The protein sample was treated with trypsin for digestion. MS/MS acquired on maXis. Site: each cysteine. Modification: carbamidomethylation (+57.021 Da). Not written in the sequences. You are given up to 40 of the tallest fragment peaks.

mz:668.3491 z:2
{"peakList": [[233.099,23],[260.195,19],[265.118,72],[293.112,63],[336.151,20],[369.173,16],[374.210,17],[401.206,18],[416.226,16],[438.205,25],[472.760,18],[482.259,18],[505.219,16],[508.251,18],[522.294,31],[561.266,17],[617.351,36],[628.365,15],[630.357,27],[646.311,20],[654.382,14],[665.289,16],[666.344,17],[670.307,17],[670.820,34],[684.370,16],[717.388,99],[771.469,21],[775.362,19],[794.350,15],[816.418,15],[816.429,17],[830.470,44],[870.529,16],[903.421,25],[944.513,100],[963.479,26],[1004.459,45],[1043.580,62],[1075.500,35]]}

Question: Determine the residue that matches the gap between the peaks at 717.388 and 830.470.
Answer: The residue mass of leucine or isoleucine (L/I) is 113.084, which matches the gap of 113.082.

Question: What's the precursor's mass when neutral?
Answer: Evaluating 2 × (m/z − 1.00728) gives 1334.684 Da.

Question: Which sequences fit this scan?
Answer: YEVNLSTRPEK
How sure: 0.99

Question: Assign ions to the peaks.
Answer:
a2: 265.118
b2: 293.112
y8²⁺: 472.760
y9²⁺: 522.294
y5: 630.357
y6: 717.388
y7: 830.470
y8: 944.513
b8: 963.479
y9: 1043.580

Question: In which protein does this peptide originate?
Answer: Threonine--tRNA ligase, chloroplastic/mitochondrial 2 (EMB2761, F4IFC5), residues 429 to 439; number of other genes with the same peptide: 4.

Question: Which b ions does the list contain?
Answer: b2 and b8.

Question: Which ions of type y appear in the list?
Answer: y5, y6, y7, y8 and y9.

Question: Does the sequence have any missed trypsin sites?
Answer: No, none.